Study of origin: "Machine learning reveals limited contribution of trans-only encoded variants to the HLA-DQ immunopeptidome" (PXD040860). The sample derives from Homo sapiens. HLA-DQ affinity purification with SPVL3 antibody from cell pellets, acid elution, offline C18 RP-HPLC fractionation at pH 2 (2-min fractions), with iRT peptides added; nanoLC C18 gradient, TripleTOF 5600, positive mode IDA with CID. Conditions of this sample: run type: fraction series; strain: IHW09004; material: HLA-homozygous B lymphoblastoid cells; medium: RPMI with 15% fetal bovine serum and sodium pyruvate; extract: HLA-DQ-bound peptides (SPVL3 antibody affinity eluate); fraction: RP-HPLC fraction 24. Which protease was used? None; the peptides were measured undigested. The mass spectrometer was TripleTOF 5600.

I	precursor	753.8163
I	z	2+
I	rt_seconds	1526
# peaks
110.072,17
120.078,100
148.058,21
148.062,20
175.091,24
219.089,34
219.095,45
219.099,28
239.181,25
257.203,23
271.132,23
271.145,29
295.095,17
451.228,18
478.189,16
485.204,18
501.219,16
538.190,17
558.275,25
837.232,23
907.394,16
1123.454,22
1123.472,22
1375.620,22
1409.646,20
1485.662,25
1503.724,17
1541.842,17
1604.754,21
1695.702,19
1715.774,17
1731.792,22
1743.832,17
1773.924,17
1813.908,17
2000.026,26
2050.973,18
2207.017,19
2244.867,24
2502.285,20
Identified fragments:
mz,ion
148.062,y_1+
219.099,y_2+
558.275,b_5+
907.394,b_8+
1123.454,b_10-H2O+
175.091,a_2+
Best candidate: MALNQFSDM[Oxidation]SFAE
Match probability: 85%
PTMs: oxidation on M9 | Theoretical neutral mass: 1505.6167 Da | Intensity explained: 15% | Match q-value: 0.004 | Organism: Homo sapiens | Precursor neutral mass: 1505.618 Da | Residues the ladder does not order: M1-Q5, F6-D8, M9-F11